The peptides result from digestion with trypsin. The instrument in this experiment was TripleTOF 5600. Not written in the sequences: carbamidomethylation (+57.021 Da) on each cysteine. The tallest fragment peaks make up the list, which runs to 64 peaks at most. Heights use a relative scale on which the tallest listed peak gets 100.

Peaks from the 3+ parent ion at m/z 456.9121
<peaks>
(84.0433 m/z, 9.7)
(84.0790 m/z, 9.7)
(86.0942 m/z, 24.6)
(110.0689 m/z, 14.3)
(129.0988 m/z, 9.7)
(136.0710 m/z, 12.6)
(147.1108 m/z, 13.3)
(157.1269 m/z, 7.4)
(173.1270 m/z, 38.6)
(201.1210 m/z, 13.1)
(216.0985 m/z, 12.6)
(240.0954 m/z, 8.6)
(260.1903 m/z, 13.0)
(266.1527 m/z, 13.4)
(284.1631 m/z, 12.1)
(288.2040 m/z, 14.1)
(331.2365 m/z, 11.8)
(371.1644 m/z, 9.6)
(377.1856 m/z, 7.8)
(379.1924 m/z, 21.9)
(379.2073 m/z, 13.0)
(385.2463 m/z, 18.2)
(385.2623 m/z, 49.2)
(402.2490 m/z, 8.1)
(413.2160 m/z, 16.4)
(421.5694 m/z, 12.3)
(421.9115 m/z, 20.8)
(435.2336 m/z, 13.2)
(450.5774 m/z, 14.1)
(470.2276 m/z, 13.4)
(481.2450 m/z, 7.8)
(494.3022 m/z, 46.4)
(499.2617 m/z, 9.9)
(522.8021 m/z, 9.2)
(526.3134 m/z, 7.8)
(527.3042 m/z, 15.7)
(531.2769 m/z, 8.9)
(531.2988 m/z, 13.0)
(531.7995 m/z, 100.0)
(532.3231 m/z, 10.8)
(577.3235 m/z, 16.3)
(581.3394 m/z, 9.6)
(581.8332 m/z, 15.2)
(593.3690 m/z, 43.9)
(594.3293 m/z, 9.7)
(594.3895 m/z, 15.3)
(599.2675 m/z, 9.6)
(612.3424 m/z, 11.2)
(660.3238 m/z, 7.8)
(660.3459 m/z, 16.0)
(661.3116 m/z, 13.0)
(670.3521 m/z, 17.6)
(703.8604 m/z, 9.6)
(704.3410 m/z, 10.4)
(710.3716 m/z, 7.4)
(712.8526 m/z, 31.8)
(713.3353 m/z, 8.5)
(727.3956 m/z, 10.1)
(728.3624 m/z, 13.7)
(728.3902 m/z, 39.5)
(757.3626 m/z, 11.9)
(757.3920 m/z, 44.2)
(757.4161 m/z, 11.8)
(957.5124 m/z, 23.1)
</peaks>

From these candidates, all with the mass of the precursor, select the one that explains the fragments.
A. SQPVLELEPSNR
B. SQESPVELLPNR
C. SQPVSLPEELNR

Answer C: SQPVSLPEELNR.

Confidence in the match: confident
Peak labels:
imm(L/I)	86.0942
b2	216.0985
y4^2	266.1527
y6^2	379.1924
y3	402.2490
b5-H2O	481.2450
b5	499.2617
y4	531.2988
y10^2	577.3235
b6-H2O	594.3293
b6	612.3424
y5	660.3238
y6	757.3920
y8	957.5124